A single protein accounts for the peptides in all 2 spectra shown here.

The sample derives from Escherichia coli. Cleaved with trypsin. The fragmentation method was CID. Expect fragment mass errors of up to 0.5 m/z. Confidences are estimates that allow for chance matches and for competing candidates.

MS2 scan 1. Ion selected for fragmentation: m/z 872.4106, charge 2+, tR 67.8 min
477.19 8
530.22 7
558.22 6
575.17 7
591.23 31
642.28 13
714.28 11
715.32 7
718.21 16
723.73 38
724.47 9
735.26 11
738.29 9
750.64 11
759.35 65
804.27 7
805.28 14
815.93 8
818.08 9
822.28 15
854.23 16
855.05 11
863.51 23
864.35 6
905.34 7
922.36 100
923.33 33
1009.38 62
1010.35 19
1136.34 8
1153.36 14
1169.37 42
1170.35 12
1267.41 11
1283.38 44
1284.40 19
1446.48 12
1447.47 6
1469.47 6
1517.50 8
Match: LLAYNC[Carbamidomethyl]SPSFNW[Oxidation]QK 90%
Matched peaks: 922.36 -> y7 | 759.35 -> y12++ | 1009.38 -> y8 | 1283.38 -> y10 | 1169.37 -> y9 | 723.73 -> y11++ | 923.33 -> y7 iso1 | 591.23 -> y4 | 863.51 -> parent-H2O++ | 1284.40 -> y10 iso1 | 1010.35 -> y8 iso1 | 718.21 -> b6-NH3 | 822.28 -> b7 | 1153.36 -> b10 | 805.28 -> b7-NH3 | 642.28 -> y10++ | 1170.35 -> y9 iso1 | 1446.48 -> y11 | 735.26 -> b6 | 1267.41 -> b11 | 738.29 -> y5 | 477.19 -> y3 | 1136.34 -> b10-NH3 | 1517.50 -> y12 | 815.93 -> y13++ | 575.17 -> b5 | 905.34 -> y7-NH3 | 804.27 -> b7-H2O | 1469.47 -> b12 | 558.22 -> b5-NH3 | 1447.47 -> y11 iso1

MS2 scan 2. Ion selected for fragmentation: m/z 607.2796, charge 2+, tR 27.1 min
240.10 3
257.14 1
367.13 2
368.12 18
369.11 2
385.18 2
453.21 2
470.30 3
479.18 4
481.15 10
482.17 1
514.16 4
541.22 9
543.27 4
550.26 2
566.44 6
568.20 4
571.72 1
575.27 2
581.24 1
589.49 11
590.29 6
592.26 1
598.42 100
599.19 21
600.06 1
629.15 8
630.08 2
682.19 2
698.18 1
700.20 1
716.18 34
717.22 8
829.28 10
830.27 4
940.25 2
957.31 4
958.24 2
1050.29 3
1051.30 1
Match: QQQLSDM[Oxidation]GYK 99%
Matched peaks: 598.42 -> parent-H2O++ | 716.18 -> y6 | 368.12 -> b3-NH3 | 829.28 -> y7 | 481.15 -> b4-NH3 | 629.15 -> y5 | 717.22 -> y6 iso1 | 479.18 -> y8++ | 568.20 -> b5-NH3 | 514.16 -> y4 | 957.31 -> y8 | 543.27 -> y9++ | 240.10 -> b2-NH3 | 1050.29 -> b9-NH3 | 369.11 -> b3-NH3 iso1 | 958.24 -> y8 iso1 | 630.08 -> y5 iso1 | 682.19 -> b6-H2O | 700.20 -> b6 | 482.17 -> b4-NH3 iso1 | 1051.30 -> b9-NH3 iso1

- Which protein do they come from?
  Isocitrate lyase (aceA, P0A9G6).

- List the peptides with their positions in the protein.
  LLAYNCSPSFNWQK (313-326), QQQLSDMGYK (337-346).

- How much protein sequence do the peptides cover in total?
  The peptides include 24 of the 434 residues of the protein (6%).